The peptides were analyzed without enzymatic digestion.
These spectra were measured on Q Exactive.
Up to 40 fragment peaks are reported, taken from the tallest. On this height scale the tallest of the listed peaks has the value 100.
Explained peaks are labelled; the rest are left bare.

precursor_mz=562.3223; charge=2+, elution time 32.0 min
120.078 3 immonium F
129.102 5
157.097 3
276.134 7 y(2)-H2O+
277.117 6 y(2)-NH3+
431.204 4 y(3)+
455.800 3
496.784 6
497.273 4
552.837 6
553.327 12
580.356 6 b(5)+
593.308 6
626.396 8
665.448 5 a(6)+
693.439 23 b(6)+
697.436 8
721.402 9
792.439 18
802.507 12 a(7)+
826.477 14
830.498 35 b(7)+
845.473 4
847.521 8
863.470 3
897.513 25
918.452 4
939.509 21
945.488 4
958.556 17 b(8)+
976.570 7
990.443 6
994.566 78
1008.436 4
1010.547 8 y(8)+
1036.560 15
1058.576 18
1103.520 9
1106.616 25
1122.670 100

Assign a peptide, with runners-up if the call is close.
- IPRNVIHQF | very high, 99%
Probable co-eluting peptide: KPAEAPRLQL (2+, m/z 561.84): 497.273: b(5)+, 626.396: y(5)+, 697.436: y(6)+, 826.477: y(7)+, 897.513: y(8)+, 994.566: y(9)+